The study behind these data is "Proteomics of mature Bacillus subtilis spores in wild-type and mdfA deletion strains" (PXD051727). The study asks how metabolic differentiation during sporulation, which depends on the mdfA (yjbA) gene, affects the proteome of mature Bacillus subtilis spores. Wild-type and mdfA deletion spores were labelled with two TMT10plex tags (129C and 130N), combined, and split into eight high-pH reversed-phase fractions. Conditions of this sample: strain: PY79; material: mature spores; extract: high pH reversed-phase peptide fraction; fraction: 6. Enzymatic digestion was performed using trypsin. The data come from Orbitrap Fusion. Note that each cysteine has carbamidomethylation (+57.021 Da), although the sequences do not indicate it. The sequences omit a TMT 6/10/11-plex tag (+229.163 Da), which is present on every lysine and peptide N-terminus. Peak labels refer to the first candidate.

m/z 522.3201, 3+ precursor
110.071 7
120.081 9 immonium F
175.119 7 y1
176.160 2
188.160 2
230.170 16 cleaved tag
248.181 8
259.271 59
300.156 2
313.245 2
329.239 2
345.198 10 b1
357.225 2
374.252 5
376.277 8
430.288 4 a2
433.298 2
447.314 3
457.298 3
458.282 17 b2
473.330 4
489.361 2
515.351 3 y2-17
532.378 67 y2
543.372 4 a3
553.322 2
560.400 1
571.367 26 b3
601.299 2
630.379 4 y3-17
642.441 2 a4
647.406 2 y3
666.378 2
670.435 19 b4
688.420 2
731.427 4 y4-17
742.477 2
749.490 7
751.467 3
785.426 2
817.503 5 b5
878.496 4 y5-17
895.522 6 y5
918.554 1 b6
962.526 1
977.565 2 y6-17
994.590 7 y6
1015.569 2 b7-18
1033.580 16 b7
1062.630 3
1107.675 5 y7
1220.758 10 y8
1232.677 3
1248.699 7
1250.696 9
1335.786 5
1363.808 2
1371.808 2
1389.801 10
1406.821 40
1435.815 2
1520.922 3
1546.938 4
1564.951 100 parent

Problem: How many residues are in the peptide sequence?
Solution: Length: 9 residues.

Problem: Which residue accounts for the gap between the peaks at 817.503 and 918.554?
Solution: The two peaks differ by 101.051; this matches threonine (T), residue mass 101.048.

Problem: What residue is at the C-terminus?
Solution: R, arginine.

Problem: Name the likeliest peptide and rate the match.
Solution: DLIVFTDKR (prob. 99%)

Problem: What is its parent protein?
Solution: Uncharacterized protein YjqA (yjqA, O34593), residues 42 to 50.